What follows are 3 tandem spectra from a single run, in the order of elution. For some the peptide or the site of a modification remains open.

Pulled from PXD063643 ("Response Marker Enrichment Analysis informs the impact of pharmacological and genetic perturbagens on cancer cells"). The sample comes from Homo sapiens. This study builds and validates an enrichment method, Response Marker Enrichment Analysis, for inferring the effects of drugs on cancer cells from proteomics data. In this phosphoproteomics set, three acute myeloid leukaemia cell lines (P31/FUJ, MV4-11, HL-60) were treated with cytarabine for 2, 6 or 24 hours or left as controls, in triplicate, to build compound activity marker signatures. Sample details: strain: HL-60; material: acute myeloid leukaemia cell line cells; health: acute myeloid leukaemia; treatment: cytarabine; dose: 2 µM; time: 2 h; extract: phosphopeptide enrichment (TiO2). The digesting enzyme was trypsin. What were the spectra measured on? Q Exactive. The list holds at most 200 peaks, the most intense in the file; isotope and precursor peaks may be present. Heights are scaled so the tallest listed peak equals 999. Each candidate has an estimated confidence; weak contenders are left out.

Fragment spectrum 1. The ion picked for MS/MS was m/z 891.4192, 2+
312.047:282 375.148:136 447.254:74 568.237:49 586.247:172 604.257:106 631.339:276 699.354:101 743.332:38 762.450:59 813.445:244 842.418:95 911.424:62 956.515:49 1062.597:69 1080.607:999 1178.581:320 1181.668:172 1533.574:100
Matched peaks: y11-H3PO4 1080.607 | y11 1178.581 | y6 631.339 | y8-H3PO4 813.445 | b6-H2O 586.247 | b4 375.148 | b6 604.257 | precursor-H3PO4++ 842.418 | y4 447.254 | y8 911.424
Suggested sequence: GTDTQTPAVLS(+79.97)PSKTQA, 90%
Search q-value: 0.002
Peptide ends: one end was not made by the enzyme

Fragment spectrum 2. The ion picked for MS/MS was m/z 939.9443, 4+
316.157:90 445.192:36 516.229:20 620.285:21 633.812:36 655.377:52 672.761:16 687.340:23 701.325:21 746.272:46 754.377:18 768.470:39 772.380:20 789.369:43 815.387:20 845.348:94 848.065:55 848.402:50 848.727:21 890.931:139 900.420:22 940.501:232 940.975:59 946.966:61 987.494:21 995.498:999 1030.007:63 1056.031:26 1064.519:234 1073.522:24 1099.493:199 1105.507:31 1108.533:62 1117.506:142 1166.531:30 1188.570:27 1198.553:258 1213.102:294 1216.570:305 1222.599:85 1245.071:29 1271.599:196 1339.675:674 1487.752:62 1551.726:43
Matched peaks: y18++ 995.498 | y12 1339.675 | b12 1216.570 | b12-H2O 1198.553 | b11-H2O 1099.493 | b11 1117.506 | b8 845.348 | y19-H3PO4++ 1030.007 | y17++ 946.966 | y6 655.377 | b7 746.272 | y7 768.470 | b4 445.192 | a12 1188.570 | y20-H3PO4++ 1073.522 | y22+++ 815.387 | b5 516.229
Suggested sequence: SDLEADDVKGSVPLSSS(+79.97)PPATHFPDETEITNPVPK, 85%
Peptide ends: one end was not made by the enzyme

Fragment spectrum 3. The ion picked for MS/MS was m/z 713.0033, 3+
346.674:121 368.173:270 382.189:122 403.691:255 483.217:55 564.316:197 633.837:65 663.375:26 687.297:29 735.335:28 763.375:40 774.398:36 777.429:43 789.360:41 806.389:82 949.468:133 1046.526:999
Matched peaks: y10 1046.526 | y9 949.468 | y7++ 382.189 | y7 763.375 | b12++ 687.297
Suggested sequence: IIS(+79.97)KGTKDS(+79.97)PSVC(+57.02)SNLAAK picked at isotope +1, 30% / IISKGT(+79.97)KDS(+79.97)PSVC(+57.02)SNLAAK picked at isotope +1, 15% / IIS(+79.97)KGT(+79.97)KDSPSVC(+57.02)SNLAAK picked at isotope +1, 5%